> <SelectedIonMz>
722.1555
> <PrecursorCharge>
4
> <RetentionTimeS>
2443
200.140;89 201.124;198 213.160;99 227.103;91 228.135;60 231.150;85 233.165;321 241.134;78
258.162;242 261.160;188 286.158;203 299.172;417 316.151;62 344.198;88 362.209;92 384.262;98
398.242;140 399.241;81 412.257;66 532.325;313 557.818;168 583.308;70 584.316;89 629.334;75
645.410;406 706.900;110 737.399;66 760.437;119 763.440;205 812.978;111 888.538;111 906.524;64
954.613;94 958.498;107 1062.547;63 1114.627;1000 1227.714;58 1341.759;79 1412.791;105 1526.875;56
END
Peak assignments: {"y4": 532.325, "y5 +I": 645.410, "y7 +KD": 888.538, "y9 +PE": 1114.627, "y9^2": 557.818, "y10 +I": 1227.714, "y11 +N": 1341.759, "y12 +A": 1412.791, "y12^2": 706.900, "y13^2 +I": 763.440, "y14^2 +V": 812.978, "b2 +LF": 261.160, "b3 +T": 362.209, "b3-H2O": 344.198, "b6-H2O": 629.334, "b9-H2O": 958.498, "a2": 233.165, "NI-CO internal": 200.140, "TV internal": 201.124, "VI internal": 213.160, "PE internal": 227.103, "NI internal": 228.135, "VW-CO internal": 258.162, "VW internal": 286.158, "IAN internal": 299.172, "DLS internal": 316.151, "VIAN internal": 398.242, "WVI internal": 399.241, "IANI internal": 412.257, "PEKDI internal": 583.308}
Peptide matches:
1) LFTVADLSEVWVIANIPEKDIPFIR, high
Modified residues: none
Explained intensity: 87%
Backbone bonds with an ion: 11 of 24
Source protein: Putative Heavy metal efflux system, membrane fusion protein (NITMOv2_2615, A0A0K2GDK0)
Location: 272-296
Organism: Nitrospira moscoviensis
Measured neutral mass: 2884.593 Da
Stretches of unproven order: L1-F2, V4-W11, P17-E18, K19-D20, P22-R25

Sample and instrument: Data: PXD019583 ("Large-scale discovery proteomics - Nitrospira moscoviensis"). In terms of species, the sample is from Nitrospira moscoviensis. Sample conditions: strain: M-1; genome: NZ_CP011801.1; material: cells; medium: NOB mineral salts medium with nitrite; setting: membrane bioreactor, steady state; extract: membrane protein fraction (DDM solubilised). Protease used: trypsin. Instrument | Q Exactive.